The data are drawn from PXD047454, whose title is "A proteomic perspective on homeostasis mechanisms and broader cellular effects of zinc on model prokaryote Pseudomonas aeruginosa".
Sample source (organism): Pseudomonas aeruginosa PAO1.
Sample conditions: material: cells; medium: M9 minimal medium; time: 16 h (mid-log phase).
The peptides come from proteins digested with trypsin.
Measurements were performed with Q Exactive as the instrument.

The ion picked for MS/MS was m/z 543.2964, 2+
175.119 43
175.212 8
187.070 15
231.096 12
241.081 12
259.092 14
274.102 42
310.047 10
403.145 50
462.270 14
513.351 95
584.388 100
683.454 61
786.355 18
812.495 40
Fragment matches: 175.119: y1; 187.070: int GE; 231.096: int EE-CO; 241.081: int EE-H2O; 259.092: int EE; 274.102: b3; 403.145: b4; 462.270: y8-H2O++; 513.351: y4; 584.388: y5; 683.454: y6; 812.495: y7
Best hit: SGEEVAPLKR 90%
Intensity explained: 93%
Protein: Succinate dehydrogenase flavoprotein subunit (sdhA, Q9I3D5)
Specificity: one end was not made by the enzyme
Stretches of unproven order: S1-E3, P7-K9